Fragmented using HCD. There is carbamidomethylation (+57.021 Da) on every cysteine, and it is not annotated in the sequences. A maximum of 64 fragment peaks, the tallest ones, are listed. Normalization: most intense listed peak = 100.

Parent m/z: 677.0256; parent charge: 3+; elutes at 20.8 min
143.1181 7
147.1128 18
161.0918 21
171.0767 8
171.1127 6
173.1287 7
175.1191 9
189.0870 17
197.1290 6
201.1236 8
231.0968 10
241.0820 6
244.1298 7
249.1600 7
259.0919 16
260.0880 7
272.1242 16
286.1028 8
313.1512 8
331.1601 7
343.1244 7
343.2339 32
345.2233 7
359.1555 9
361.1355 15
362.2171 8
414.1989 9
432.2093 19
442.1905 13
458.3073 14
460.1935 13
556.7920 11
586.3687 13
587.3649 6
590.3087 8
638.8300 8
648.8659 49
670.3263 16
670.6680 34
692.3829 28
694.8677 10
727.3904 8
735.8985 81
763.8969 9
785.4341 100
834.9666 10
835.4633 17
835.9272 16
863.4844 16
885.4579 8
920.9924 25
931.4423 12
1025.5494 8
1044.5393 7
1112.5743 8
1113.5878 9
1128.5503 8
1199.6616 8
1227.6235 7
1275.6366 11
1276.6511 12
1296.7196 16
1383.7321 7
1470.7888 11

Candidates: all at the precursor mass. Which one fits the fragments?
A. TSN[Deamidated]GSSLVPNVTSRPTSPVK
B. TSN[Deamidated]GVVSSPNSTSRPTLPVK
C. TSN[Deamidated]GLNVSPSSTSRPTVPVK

TSN[Deamidated]GVVSSPNSTSRPTLPVK, listed as B.

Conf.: confident
Ion assignments: 147.11 = y1 | 161.09 = a2 | 171.08 = b2-18 | 189.09 = b2 | 197.13 = int PV | 260.09 = int SN[Deamidated]G | 272.12 = int N[Deamidated]GV | 286.10 = b3-18 | 343.12 = b4-18 | 343.23 = y3 | 359.16 = int SN[Deamidated]GV | 361.14 = b4 | 442.19 = b5-18 | 648.87 = y12^2 | 692.38 = y13^2 | 727.39 = y14-17^2 | 735.90 = y14^2 | 785.43 = y15^2 | 834.97 = y16^2 | 835.46 = y16^2 iso1 | 863.48 = y17^2 | 920.99 = y18^2 | 1296.72 = y12 | 1470.79 = y14